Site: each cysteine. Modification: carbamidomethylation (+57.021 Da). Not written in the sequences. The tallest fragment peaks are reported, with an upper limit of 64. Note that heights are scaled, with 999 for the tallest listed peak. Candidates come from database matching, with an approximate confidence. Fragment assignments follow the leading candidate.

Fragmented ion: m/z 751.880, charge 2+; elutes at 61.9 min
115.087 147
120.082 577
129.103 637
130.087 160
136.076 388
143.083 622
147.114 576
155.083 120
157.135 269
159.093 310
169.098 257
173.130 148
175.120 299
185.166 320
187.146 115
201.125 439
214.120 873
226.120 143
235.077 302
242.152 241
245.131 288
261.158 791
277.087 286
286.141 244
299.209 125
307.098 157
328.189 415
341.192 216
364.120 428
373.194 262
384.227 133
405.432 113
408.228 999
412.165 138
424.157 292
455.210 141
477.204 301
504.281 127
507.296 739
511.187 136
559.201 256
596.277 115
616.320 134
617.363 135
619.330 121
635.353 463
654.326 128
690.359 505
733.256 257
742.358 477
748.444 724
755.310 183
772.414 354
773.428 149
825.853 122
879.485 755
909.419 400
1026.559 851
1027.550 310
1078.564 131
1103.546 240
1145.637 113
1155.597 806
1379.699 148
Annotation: 147.114 is y1 +K; 261.158 is y2 +N; 408.228 is y3 +F; 507.296 is y4 +V; 635.353 is y5 +Q; 748.444 is y6 +L; 879.485 is y7 +M; 1026.559 is y8 +F; 1155.597 is y9 +E; 201.125 is b2 +IS; 477.204 is b4 +M(ox)E; 755.310 is b6 +FM; 129.103 is y1-H2O; 130.087 is y1-NH3; 173.130 is a2; 235.077 is int SM(ox); 242.152 is int LQ; 277.087 is int M(ox)E; 364.120 is int SM(ox)E; 373.194 is int MLQ; 424.157 is int M(ox)EF; 511.187 is int SM(ox)EF; 120.082 is imm. F
Peptide: ISM(ox)EFMLQVFNK
Est. probability: 99%
Mods: oxidation on M3
Chemical formula: C68H107N15O19S2
Theoretical neutral mass: 1501.7309 Da
Bonds covered: 10 of 11
Precursor neutral mass: 1501.745 Da
Order not shown by the fragments: I1-S2

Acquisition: The sample material stems from Homo sapiens. The proteins had been digested by trypsin. Fragmentation used: HCD.